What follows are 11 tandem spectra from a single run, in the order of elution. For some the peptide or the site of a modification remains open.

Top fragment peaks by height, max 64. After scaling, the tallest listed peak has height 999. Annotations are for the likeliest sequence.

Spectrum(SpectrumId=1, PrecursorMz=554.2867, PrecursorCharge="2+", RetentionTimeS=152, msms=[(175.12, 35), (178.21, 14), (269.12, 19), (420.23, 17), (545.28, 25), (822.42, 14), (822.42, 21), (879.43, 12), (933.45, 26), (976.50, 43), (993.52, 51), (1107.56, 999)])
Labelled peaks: 1107.56 precursor+ | 993.52 y10+ | 976.50 y10-NH3+ | 175.12 y1+ | 933.45 b11+ | 545.28 precursor-H2O++ | 822.42 y8-NH3+ | 269.12 b4+ | 420.23 y8++ | 879.43 y9-NH3+
Suggested sequence: GGPGPGAGRPER
Est. probability: 0.90
Chemical formula: C45H74N18O15 | Explained intensity: 98% | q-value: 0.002

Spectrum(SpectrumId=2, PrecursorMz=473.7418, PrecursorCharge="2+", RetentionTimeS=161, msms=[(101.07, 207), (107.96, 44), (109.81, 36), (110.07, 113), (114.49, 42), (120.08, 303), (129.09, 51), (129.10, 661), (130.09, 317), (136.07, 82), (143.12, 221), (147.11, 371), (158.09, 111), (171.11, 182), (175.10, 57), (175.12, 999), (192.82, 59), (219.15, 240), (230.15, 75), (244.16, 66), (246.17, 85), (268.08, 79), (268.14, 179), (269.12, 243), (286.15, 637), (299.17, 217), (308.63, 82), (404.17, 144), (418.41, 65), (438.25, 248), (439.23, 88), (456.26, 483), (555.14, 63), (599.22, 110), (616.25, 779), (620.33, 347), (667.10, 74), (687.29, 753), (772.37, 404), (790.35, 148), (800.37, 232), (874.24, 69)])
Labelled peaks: nothing assigned
Suggested sequence: unidentified

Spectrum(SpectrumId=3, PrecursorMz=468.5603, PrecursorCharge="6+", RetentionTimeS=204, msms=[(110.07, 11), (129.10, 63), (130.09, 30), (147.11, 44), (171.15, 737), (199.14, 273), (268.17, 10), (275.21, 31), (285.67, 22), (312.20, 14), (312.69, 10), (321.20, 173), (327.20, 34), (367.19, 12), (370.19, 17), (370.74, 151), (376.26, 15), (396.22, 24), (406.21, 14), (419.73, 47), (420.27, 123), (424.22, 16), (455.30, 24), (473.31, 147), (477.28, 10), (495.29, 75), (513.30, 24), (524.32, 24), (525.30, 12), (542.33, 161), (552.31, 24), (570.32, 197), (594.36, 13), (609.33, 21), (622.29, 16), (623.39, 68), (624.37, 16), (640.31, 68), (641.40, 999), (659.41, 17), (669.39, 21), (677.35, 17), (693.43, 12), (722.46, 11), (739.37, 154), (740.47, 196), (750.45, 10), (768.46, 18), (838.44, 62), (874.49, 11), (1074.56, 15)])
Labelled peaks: nothing assigned
Suggested sequence: no confident match

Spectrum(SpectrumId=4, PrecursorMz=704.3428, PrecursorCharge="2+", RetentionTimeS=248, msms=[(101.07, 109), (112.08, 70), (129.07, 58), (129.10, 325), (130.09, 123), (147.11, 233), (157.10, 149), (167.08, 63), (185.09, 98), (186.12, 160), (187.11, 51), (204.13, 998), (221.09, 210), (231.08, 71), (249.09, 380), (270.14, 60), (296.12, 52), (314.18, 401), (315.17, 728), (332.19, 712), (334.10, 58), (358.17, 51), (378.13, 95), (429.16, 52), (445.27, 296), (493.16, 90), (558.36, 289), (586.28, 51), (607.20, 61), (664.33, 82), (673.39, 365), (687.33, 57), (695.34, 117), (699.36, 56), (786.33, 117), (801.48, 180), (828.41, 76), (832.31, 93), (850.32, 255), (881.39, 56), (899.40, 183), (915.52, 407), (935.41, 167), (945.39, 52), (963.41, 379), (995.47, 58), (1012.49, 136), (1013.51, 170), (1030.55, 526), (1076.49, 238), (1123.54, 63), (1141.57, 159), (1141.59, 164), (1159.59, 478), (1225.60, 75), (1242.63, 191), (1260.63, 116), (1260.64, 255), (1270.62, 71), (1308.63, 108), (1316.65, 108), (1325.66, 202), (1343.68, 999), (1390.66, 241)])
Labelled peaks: nothing assigned
Suggested sequence: none found

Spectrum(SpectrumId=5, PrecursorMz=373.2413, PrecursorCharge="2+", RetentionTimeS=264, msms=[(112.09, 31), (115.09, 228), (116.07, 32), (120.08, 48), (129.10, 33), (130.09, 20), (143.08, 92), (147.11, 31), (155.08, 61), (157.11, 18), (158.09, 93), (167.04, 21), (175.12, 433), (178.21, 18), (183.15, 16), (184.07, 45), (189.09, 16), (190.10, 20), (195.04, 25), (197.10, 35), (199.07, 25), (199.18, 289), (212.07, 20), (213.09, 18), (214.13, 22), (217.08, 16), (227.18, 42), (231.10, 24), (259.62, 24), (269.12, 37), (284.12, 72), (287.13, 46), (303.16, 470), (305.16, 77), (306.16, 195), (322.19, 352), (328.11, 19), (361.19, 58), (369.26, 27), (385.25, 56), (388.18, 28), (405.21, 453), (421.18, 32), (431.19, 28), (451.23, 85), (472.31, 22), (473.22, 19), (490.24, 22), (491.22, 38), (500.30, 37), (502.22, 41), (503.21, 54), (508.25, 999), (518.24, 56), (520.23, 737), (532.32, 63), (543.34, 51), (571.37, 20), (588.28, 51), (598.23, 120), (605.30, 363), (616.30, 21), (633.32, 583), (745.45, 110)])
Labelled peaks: nothing assigned
Suggested sequence: unidentified

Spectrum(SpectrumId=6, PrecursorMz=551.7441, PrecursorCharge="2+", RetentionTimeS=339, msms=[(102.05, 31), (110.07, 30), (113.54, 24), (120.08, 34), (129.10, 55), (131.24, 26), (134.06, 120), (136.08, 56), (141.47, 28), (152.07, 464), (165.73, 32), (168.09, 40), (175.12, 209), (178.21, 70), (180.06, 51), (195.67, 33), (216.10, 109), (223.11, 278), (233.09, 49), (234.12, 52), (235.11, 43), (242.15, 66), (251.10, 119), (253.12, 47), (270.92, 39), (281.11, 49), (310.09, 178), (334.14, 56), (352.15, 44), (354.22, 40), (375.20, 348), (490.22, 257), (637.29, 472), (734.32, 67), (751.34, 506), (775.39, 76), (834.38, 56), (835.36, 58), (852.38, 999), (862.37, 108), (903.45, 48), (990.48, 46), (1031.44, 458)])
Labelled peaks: nothing assigned
Suggested sequence: no reliable match

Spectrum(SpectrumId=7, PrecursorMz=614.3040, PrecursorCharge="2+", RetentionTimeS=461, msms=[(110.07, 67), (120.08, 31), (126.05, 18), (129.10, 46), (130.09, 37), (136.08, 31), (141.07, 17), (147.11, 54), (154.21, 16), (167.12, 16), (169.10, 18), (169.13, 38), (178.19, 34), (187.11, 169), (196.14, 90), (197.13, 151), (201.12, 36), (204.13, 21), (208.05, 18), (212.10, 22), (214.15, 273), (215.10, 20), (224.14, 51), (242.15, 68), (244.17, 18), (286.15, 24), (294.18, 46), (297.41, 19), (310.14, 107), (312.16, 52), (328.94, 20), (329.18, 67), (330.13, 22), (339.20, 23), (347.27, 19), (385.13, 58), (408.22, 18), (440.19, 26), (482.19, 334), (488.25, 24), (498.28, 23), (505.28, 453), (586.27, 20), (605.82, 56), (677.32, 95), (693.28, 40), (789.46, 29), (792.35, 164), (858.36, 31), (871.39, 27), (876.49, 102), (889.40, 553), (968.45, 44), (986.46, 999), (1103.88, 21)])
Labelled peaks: nothing assigned
Suggested sequence: unassigned

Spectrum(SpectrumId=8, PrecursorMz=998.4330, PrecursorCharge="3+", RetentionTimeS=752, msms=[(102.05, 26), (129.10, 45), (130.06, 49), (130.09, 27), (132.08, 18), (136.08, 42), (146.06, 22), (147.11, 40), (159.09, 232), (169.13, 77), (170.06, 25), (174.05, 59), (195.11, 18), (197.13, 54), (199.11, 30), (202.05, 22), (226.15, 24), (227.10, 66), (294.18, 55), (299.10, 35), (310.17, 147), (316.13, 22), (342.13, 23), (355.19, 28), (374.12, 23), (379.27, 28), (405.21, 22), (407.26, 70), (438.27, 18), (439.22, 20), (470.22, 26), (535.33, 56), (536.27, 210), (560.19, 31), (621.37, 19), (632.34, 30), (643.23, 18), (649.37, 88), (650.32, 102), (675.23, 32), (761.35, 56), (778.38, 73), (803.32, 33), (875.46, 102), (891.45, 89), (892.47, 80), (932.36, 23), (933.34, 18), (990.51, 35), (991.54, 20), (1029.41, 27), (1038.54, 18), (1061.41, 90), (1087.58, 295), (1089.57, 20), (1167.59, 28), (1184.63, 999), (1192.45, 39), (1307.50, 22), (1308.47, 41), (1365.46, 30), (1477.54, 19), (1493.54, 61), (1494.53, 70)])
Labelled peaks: nothing assigned
Suggested sequence: no reliable match

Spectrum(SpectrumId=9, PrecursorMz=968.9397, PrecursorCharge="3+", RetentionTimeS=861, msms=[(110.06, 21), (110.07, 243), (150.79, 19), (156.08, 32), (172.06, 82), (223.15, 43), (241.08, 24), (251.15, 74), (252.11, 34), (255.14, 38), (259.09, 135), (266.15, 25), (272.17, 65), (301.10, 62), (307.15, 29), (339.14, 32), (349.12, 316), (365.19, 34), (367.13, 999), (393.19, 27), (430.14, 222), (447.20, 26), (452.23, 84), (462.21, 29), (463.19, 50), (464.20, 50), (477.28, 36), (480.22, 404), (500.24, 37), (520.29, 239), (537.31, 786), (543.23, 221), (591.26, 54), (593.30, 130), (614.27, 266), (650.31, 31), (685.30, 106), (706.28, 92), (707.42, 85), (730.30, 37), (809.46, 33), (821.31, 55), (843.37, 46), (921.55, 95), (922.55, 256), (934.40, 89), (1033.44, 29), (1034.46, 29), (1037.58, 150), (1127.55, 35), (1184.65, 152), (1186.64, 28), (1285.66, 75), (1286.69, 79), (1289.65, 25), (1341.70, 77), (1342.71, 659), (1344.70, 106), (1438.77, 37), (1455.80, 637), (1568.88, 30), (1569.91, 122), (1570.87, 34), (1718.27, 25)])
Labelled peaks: nothing assigned
Suggested sequence: unassigned

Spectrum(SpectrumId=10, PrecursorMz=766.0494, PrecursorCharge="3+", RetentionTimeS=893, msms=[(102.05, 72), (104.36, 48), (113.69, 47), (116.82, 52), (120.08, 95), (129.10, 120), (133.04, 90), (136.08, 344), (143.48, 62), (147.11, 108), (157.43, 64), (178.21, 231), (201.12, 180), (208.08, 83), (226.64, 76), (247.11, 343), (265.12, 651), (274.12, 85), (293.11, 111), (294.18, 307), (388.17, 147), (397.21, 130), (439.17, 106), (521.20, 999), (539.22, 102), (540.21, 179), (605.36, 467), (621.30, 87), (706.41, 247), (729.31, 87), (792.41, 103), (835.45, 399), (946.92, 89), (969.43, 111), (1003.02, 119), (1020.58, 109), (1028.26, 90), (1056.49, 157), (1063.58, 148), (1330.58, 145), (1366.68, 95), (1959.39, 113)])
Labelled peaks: 265.12 a2+ | 605.36 y5+ | 835.45 y7+ | 136.08 immonium Y | 294.18 y2+ | 706.41 y6+ | 1063.58 y9+ | 388.17 LC(cam)N internal | 1330.58 b11-H2O+ | 129.10 y1-H2O+ | 969.43 b8-H2O+ | 293.11 b2+ | 147.11 y1+ | 120.08 immonium F | 133.04 immonium C(cam) | 274.12 LC(cam) internal | 102.05 a1+
Suggested sequence: EYLC(cam)NLHGFVDIETPTLFK
Est. probability: 0.90
Chemical formula: C106H158N24O31S | Explained intensity: 49% | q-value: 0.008

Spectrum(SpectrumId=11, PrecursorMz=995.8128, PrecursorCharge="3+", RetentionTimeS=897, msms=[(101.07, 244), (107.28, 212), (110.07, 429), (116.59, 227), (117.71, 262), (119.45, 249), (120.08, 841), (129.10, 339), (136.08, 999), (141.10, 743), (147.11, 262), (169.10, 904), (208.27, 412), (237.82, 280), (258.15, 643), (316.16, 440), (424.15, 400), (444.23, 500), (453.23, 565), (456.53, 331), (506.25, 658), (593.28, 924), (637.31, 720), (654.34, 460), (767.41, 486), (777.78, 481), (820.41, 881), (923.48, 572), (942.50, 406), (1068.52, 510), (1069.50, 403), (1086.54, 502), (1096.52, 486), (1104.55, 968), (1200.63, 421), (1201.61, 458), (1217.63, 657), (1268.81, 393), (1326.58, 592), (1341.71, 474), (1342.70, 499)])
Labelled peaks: 136.08 immonium Y | 1104.55 b9+ | 593.28 y5+ | 169.10 PA internal | 820.41 y7+ | 120.08 immonium F | 141.10 PA-CO internal | 637.31 b5-NH3+ | 506.25 y4+ | 1217.63 b10+ | 258.15 y2-H2O+ | 923.48 b8-H2O+ | 1086.54 b9-H2O+ | 444.23 PAFQ internal | 767.41 b6+ | 1096.52 y9+ | 654.34 b5+ | 316.16 PAF internal | 110.07 immonium H | 1200.63 b10-NH3+ | 129.10 y1-H2O+ | 147.11 y1+ | 101.07 a1+
Suggested sequence: QQLHFISSYLPAFQNDFENLSTEEK
Est. probability: 0.90
Chemical formula: C135H197N33O44 | Explained intensity: 66% | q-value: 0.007

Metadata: Enzyme used for proteolysis: trypsin. Mass spectrometer: Orbitrap Fusion Lumos.